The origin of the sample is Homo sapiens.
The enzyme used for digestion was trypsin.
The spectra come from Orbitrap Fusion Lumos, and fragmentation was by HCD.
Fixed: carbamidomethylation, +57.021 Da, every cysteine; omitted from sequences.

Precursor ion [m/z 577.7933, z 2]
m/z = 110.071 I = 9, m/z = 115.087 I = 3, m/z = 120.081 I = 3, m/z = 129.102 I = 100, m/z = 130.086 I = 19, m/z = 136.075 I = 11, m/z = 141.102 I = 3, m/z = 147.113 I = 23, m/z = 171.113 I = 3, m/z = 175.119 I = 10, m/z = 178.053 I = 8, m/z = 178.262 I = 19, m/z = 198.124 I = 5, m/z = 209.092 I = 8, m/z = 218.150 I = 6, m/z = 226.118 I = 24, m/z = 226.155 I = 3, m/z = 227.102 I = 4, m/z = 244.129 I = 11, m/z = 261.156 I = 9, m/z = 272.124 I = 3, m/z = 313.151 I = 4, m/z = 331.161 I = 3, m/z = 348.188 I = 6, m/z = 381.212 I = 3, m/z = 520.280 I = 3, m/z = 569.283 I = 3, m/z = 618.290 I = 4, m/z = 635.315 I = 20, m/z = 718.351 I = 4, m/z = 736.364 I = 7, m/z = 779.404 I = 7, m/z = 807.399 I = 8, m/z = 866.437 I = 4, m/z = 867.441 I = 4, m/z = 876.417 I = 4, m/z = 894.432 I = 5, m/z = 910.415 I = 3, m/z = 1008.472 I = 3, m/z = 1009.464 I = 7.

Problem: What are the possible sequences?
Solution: RLSYN[Deamidated]TASNK [high]

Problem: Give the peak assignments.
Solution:
y1 147.113
y2 261.156
y3 348.188
b5 635.315
b6 736.364
b7 807.399
b8 894.432
b9 1008.472
y1-H2O 129.102
y1-NH3 130.086
y2-NH3 244.129
y3-NH3 331.161
b5-NH3 618.290
b6-H2O 718.351
b8-H2O 876.417
a7 779.404
a8 866.437
parent-NH3++ 569.283
imm. Y 136.075
a8 M+1 867.441

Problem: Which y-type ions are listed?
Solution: y1, y2 and y3.

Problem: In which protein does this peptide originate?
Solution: Large ribosomal subunit protein eL34 (RPL34, P49207), residues 10 to 19.

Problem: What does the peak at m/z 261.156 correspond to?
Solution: m/z 261.156, ion y2, the last 2 residues (NK), charge 1+.